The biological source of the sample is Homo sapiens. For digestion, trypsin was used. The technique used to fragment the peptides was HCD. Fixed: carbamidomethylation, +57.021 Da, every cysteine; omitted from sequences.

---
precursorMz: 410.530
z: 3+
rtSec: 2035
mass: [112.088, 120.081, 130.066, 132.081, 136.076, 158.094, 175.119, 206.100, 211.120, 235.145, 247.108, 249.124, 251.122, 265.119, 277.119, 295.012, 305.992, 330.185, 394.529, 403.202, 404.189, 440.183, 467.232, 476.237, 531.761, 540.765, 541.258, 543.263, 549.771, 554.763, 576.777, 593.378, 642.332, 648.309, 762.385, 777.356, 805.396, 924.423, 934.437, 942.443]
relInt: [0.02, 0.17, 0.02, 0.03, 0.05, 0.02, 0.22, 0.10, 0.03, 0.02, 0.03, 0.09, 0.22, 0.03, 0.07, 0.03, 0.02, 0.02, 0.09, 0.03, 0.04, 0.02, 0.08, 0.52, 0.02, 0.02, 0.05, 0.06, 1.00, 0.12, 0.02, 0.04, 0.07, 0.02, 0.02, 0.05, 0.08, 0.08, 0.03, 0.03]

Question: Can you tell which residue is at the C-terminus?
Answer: Arginine, R.

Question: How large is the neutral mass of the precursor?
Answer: 1228.568 Da, the result of (m/z minus 1.00728) times 3.

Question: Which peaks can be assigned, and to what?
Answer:
  175.12 y1 +R
  404.19 y3 +ND
  330.19 y5++ +VR
  476.24 y7++ +EY
  549.77 y8++ +F
  158.09 y1-NH3
  543.26 y4-NH3
  642.33 y5-NH3
  805.40 y6-NH3
  403.20 y6-NH3++
  934.44 y7-NH3
  467.23 y7-H2O++
  540.77 y8-H2O++
  541.26 y8-NH3++
  251.12 a2
  249.12 FE-CO internal
  277.12 FE internal
  440.18 FEY internal
  112.09 imm(R-NH3)
  120.08 imm(F)
  136.08 imm(Y)

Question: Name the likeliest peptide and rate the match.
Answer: MFEYVRNDR - 99%

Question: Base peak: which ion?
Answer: m/z: 549.771 | Ion: y8++ | Description: the last 8 residues (FEYVRNDR), charge 2+

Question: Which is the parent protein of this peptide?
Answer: Decapping and exoribonuclease protein (DXO, O77932), residues 311 to 319.

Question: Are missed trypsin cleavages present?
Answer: 1 missed: after R6.